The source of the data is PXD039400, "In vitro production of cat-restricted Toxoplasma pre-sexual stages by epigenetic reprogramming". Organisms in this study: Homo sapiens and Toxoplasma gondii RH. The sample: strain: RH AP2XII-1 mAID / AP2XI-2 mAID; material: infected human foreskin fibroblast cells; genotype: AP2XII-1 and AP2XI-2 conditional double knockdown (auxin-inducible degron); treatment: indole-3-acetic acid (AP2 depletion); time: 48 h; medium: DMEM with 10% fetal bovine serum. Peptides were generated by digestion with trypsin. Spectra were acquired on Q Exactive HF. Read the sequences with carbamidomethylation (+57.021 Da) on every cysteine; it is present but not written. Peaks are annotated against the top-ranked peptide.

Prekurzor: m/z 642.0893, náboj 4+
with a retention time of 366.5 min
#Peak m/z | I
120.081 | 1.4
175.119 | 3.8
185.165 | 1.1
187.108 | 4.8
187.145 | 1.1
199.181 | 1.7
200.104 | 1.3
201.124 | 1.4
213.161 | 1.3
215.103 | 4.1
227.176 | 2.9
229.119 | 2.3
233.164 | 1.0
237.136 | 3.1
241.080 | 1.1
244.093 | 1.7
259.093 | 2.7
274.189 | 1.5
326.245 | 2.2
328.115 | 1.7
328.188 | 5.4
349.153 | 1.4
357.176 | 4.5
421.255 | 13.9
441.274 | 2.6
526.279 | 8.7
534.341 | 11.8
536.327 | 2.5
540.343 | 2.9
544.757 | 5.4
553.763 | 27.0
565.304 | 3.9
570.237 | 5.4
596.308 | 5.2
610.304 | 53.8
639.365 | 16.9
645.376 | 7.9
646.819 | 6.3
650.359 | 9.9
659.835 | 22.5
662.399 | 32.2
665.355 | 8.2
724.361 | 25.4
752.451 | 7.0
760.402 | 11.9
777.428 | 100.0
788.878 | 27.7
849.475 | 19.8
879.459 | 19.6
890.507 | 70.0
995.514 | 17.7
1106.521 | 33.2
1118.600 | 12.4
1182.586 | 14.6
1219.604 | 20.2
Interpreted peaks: y6 at 777.428, y7 at 890.507, b11++ at 610.304, b10 at 1106.521, y5 at 662.399, b14++ at 788.878, b10++ at 553.763, b13++ at 724.361, b12++ at 659.835, b11 at 1219.604, y3 at 421.255, y6-NH3 at 760.402, y4 at 534.341, b6 at 650.359, y11-NH3++ at 665.355, y5-NH3 at 645.376, b10-H2O++ at 544.757, VID internal at 328.188, IDQ internal at 357.176, y1 at 175.119, b2 at 237.136, EE internal at 259.093, VE internal at 229.119, PDD internal at 328.115, DQ internal at 244.093, y2 at 274.189, imm(F) at 120.081, VE-CO internal at 201.124, LV internal at 213.161, LV-CO internal at 185.165, EE-H2O internal at 241.080
Peptide: VHGKVEPDDELVEEVIDQLFVR [near certain]
Elemental formula: C114H181N29O38 | Calculated mass: 2564.3122 Da | Mass error: +6.2 ppm | Matched intensity: 76% | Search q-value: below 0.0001 | Protein: transaldolase (BN1205_026040, A0A0F7V1Q1) | Position in protein: 94-115 | Precursor neutral mass: 2564.328 Da